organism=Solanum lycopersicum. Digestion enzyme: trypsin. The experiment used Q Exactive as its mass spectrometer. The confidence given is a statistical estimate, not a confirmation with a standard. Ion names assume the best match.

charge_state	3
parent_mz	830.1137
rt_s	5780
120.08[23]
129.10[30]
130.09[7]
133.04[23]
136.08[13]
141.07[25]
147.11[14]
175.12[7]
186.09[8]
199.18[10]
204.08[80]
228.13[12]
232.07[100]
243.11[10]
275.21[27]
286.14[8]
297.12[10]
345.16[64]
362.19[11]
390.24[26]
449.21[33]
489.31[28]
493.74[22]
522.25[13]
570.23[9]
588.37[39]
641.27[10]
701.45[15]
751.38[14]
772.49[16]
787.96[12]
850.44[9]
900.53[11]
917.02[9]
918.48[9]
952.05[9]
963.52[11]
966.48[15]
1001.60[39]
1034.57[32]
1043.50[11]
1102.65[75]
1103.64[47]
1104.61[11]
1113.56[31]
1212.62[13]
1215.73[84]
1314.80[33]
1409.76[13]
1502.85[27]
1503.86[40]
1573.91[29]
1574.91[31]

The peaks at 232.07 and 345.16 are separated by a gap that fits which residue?
The gap comes to 113.09. The residue that fits is leucine or isoleucine (L/I), residue mass 113.08.

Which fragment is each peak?
232.07 = b2, 1215.73 = y11, 204.08 = a2, 1102.65 = y10, 345.16 = b3, 1503.86 = y14 iso1, 1001.60 = y9, 588.37 = y5, 1314.80 = y12, 1574.91 = y15 iso1, 129.10 = y1-H2O, 1573.91 = y15, 489.31 = y4, 1502.85 = y14, 275.21 = y2, 390.24 = y3, 133.04 = a1, 772.49 = y7, 701.45 = y6, 147.11 = y1, 228.13 = int VAG, 1043.50 = b11, 243.11 = int QN, 641.27 = b6-NH3, 570.23 = b5-NH3, 186.09 = int NA, 130.09 = y1-NH3

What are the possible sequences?
C(cam)ALQNAASVAGMVLTTQAIVVDKK
Posterior probability: 99%

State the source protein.
RuBisCO large subunit-binding protein subunit alpha, chloroplastic (LOC101265242, A0A3Q7H376), residues 582 to 605.

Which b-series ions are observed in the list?
b2, b3 and b11.